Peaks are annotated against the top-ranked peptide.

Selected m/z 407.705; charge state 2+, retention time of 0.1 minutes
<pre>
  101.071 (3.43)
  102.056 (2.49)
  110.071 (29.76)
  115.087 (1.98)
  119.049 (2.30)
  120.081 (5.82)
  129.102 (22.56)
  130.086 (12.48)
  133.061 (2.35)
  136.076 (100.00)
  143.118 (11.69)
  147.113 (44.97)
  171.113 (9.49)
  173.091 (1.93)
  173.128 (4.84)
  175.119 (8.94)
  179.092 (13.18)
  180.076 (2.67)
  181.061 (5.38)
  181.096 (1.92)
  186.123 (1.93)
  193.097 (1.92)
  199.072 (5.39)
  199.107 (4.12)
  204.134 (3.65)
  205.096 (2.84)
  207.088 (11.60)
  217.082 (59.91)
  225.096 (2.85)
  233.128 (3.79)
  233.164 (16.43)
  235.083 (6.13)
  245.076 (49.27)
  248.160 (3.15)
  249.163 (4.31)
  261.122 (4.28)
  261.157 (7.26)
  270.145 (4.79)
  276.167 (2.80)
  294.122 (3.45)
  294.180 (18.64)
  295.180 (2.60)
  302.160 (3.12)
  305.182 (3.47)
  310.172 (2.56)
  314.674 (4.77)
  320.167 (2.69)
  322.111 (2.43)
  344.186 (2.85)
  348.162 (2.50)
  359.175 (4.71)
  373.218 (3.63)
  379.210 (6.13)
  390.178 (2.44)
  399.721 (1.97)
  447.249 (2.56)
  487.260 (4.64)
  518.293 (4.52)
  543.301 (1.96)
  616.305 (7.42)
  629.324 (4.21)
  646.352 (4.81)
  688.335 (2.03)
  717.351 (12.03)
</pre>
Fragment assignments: Imm-E 102.056, a2 171.113, y1 175.119, b2-H2O 181.096, b2 199.107, y2 276.167, y6^2 359.175, y3 373.218, y4 487.260, y5 616.305, y6 717.351
Peptide: PTENPTR (prob. 0.90)
Modified residues: none
Elemental formula: C33H55N11O13
Monoisotopic mass: 813.3981 Da
Bonds covered: 6 of 6
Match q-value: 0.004
Residues the ladder does not order: none

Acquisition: Species: Arabidopsis thaliana. Recorded for this sample: material: anthers; time: flower stage 12-15; genotype: QQS overexpression (35S:QQS-Flag); extract: anti-FLAG immunoprecipitation. Protein cleavage by trypsin. Note that the data were acquired on LTQ with HCD fragmentation.